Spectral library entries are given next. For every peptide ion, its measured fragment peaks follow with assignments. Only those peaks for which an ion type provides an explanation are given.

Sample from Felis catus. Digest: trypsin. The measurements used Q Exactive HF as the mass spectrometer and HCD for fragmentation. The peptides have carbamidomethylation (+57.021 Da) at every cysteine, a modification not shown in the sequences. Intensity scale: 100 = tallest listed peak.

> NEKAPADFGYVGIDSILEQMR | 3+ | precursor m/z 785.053
120.081  53 <immonium F>
136.076  100 <immonium Y>
143.118  14 <int. GI-CO>
158.093  9 <y1-NH3>
169.098  3 <int. AP>
171.113  11 <int. GI>
173.129  3 <int. SI-CO>
175.119  30 <y1>
201.123  8 <int. SI>
215.139  6 <int. LE-CO>
216.099  6 <a2>
229.119  8 <int. ID>
243.133  3 <int. LE>
244.093  7 <b2>
284.123  10 <int. PAD>
286.141  3 <int. GID>
289.133  4 <y2-NH3>
314.207  5 <int. SIL>
355.161  8 <b3-NH3>
371.191  8 <int. LEQ>
434.219  13 <y3>
443.227  3 <b4>
465.716  3 <b9++>
488.212  3 <int. PADFG>
563.261  13 <y4>
676.345  23 <y5>
726.342  3 <b7>
789.426  3 <y6>
876.464  21 <y7>
930.435  14 <b9>
991.486  21 <y8>
1093.492  6 <b10>
1161.597  33 <y10>
1260.668  6 <y11>
Estimated probability: 99%